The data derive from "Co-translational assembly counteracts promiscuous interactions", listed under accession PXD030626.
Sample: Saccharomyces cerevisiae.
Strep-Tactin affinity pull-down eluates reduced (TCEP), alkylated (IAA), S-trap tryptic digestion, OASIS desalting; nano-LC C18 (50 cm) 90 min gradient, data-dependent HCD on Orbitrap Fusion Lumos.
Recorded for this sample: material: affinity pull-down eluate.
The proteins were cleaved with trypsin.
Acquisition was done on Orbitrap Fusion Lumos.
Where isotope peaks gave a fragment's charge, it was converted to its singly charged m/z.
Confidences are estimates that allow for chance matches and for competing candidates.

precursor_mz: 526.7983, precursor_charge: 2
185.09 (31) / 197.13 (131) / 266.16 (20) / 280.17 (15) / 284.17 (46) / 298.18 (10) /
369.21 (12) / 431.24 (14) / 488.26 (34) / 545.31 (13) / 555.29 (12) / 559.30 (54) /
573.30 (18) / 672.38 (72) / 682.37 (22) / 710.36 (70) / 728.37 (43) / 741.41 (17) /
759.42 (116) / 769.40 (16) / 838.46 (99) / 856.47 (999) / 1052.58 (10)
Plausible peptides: {"PVPSLAGFHK": "99%"}
PTMs: none | Elemental formula: C50H77N13O12 | Theoretical neutral mass: 1051.5815 Da | Mass error: +0.6 ppm | Intensity explained: 90% | Bond coverage: 7 of 9 | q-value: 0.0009 | Source protein: Small ribosomal subunit protein eS7A (RPS7A, P26786) | Organism: Saccharomyces cerevisiae | Precursor neutral mass: 1051.582 Da | Stretches of unproven order: P1-V2, H9-K10
Explained peaks: 284.17 y2+, 431.24 y3+, 488.26 y4+, 559.30 y5+, 672.38 y6+, 759.42 y7+, 856.47 y8+, 197.13 b2+, 266.16 y2-H2O+, 741.41 y7-H2O+, 838.46 y8-H2O+, 185.09 internal PS, 280.17 internal PSL-H2O, 298.18 internal PSL, 369.21 internal PSLA, 573.30 internal PSLAGF